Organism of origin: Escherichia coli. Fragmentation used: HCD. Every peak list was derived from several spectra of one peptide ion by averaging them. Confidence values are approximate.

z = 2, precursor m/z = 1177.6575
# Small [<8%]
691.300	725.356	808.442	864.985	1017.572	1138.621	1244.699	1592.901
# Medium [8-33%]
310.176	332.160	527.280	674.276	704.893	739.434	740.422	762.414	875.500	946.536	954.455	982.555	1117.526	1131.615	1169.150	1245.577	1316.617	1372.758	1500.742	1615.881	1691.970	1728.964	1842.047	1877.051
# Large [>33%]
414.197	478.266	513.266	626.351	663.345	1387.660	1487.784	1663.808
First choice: AVQDVILKN[+0.9840]GALNAAIVGQPAYK - 99%
PTMs: deamidation on N9
Calculated mass: 2353.3005 Da
Matched intensity: 75%
Bond coverage: 15 of 22
Protein: Bifunctional aldehyde-alcohol dehydrogenase AdhE (adhE, P0A9Q7)
Protein's organism: Escherichia coli
Order taken from the database: A1-D4, G10-A11, G18-Q19, P20-A21, Y22-K23
Marked peaks: 478.266: y4 | 513.266: b5 | 1487.784: y15 | 626.351: b6 | 663.345: y6 | 414.197: b4 | 1372.758: y14 | 1615.881: y16 | 762.414: y7 | 982.555: b9 | 1728.964: y17 | 739.434: b7 | 310.176: y2 | 1877.051: b19 | 875.500: y8 | 1842.047: y18 | 1169.150: parent-NH3^2 | 1131.615: y11 | 946.536: y9 | 1691.970: b17 | 332.160: internal PAY | 704.893: b14^2 | 1592.901: b16 | 1244.699: y12 | 864.985: y17^2 | 808.442: y16^2 | 1017.572: y10